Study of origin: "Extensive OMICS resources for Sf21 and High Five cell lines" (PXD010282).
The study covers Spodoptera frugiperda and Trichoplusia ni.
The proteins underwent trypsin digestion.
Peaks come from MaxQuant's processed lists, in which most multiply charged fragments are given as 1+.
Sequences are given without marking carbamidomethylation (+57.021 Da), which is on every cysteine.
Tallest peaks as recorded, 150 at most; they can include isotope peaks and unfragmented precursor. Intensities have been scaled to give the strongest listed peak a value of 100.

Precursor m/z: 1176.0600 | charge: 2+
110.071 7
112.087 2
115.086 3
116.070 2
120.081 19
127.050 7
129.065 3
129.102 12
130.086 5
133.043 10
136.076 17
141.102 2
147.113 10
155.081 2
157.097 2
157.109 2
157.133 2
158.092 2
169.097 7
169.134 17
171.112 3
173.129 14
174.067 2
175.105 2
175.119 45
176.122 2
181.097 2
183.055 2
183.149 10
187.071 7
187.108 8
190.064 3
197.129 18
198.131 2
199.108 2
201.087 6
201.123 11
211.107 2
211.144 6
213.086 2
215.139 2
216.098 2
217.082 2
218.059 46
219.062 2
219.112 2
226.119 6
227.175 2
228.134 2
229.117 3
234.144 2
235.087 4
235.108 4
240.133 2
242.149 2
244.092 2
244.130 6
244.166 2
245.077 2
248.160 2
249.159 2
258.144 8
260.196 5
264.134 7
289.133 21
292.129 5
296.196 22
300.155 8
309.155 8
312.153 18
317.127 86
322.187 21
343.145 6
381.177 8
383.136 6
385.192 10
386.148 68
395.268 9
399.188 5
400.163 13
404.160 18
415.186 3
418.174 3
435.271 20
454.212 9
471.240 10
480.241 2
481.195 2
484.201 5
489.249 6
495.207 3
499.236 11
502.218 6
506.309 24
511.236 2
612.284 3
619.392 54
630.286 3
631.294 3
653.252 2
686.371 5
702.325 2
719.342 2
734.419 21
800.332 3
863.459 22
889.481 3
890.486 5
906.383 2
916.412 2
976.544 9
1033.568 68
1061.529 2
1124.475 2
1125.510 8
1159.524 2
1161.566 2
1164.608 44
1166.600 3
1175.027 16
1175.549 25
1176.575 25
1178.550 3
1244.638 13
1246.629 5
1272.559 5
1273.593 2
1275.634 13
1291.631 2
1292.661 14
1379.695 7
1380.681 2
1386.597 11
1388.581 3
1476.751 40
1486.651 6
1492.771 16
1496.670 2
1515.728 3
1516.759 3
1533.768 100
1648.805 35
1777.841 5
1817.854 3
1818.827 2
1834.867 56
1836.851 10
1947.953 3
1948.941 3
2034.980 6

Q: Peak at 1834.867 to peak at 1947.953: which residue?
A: Difference 113.086, in line with leucine or isoleucine (L/I) (residue mass 113.084).

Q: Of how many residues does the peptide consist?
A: The peptide has 22 residues.

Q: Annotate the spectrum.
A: 1533.768 -> y14; 317.127 -> b3; 1033.568 -> y9; 386.148 -> b4-H2O; 1834.867 -> y17; 619.392 -> y5; 218.059 -> b2; 175.119 -> y1; 1164.608 -> y10; 1476.751 -> y13; 1648.805 -> y15; 506.309 -> y4; 863.459 -> y7; 734.419 -> y6; 322.187 -> y2; 289.133 -> a3; 435.271 -> y3; 120.081 -> imm(F); 404.160 -> b4; 1292.661 -> y11; 173.129 -> internal-SI-CO; 1275.634 -> y11-NH3; 129.102 -> internal-GV-CO; 201.123 -> internal-SI; 499.236 -> b5-H2O; 133.043 -> a1; 976.544 -> y8; 187.108 -> internal-VS; 300.155 -> internal-IGE; 258.144 -> internal-SIG; 1379.695 -> y12; 169.097 -> internal-VS-H2O; 187.071 -> internal-GE; 226.119 -> internal-GVS-H2O; 2034.980 -> y19; 244.130 -> internal-GVS; 1777.841 -> y16; 171.112 -> internal-IG; 1948.941 -> y18 iso1; 1516.759 -> y14-NH3; 229.117 -> internal-DL; 190.064 -> a2; 1947.953 -> y18; 155.081 -> internal-GP; 240.133 -> internal-SIG-H2O; 219.062 -> b2 iso1; 157.097 -> internal-GV; 216.098 -> internal-SQ; 245.077 -> internal-ED; 157.109 -> y1-H2O; 158.092 -> y1-NH3; 217.082 -> internal-ED-CO; 112.087 -> imm(R-NH3); 176.122 -> y1 iso1

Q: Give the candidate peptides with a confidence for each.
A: CGVSIGEDGPSQMGLEDLALFR, 90%

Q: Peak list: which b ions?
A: b2, b3 and b4.

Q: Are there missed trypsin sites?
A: No.

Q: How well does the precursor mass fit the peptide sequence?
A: Calculated m/z 1176.0539 implies an error of +5.2 ppm.